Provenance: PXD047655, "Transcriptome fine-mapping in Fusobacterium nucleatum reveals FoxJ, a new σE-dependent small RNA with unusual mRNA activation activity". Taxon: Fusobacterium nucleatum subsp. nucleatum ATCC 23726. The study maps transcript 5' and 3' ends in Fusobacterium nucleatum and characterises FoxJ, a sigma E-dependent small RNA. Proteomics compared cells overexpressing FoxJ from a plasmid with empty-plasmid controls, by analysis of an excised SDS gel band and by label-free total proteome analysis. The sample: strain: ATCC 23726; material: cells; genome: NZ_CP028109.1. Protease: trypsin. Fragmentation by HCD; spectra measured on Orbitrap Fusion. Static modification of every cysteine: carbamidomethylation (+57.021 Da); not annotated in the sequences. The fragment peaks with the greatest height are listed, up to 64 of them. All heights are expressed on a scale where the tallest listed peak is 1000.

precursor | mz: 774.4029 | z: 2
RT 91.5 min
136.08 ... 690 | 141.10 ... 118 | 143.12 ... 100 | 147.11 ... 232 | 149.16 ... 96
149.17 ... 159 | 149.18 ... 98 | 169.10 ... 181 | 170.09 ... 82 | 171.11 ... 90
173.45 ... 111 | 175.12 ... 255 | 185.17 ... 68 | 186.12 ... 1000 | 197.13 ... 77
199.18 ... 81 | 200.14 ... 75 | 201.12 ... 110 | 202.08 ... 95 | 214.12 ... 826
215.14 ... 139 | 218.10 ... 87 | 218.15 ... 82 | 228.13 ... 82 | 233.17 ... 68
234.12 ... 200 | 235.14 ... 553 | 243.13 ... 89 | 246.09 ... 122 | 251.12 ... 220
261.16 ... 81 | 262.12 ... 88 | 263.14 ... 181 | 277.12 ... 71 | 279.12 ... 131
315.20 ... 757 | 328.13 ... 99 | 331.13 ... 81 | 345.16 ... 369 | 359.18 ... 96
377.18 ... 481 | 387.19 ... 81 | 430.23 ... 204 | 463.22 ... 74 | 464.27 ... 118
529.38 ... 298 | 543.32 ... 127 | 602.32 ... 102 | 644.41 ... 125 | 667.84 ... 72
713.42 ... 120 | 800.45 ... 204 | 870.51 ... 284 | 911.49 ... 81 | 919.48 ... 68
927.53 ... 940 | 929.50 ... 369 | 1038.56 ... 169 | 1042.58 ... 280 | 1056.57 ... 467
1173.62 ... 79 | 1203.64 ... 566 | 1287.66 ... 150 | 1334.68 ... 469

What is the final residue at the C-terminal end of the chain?
Arginine (R)

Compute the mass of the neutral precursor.
1546.791 Da [(m/z − 1.00728) × 2].

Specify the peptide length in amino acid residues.
Residues: 13.

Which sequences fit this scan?
NVMFEGPEDLLKR (probable, 90%)

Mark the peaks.
y1 = 175.12 | a2 = 186.12 | b2 = 214.12 | internal MF-CO = 251.12 | internal FE = 277.12 | internal MF = 279.12 | b3-NH3 = 328.13 | b3 = 345.16 | y8^2 = 464.27 | y4 = 529.38 | y10^2 = 602.32 | y5 = 644.41 | y11^2 = 667.84 | y7 = 870.51 | y8 = 927.53 | y9-H2O = 1038.56 | y9 = 1056.57 | y10 = 1203.64 | y11 = 1334.68
Apparently also in the isolation window: YVNMIESGIIDPAK, 2+, precursor 775.40. Ions: y1 = 147.11 | y2 = 218.15 | b2 = 263.14 | y3 = 315.20 | b3 = 377.18 | y4 = 430.23 | y5 = 543.32 | y7 = 713.42 | y8 = 800.45 | y9 = 929.50 | y10 = 1042.58 | y11 = 1173.62 | y12 = 1287.66